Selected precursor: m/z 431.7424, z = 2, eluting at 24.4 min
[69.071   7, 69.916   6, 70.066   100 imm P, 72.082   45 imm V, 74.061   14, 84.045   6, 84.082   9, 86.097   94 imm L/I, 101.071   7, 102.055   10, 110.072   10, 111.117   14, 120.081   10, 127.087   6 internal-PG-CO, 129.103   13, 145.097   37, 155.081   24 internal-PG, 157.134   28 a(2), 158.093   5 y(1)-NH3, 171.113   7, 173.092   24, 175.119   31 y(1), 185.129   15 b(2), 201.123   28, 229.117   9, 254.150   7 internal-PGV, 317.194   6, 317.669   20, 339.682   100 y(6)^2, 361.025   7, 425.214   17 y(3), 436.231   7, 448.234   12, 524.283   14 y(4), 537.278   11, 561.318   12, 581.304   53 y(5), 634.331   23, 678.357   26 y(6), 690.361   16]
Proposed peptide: IAPGVYSR
Match confidence: very strong
Next best: -
Mods: none; Matched intensity: 63%; Bonds covered: 5 of 7; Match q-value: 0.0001; Measured neutral mass: 861.470 Da; Order taken from the database: I1-A2, Y6-S7

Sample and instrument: The sample is from Moorella thermoacetica ATCC 39073. Spores lysed by bead beating, proteins given a short SDS-PAGE migration and in-gel trypsin digestion; nanoLC C18 75-min gradient on a Q Exactive Plus, data-dependent HCD, label-free spectral counting. Experimental condition: strain: ATCC 39073; material: spores; treatment: sporulation at 55 °C; medium: meat liver agar; extract: total spore protein extract. The sample was digested using trypsin. Data were collected with HCD fragmentation on Exactive Plus.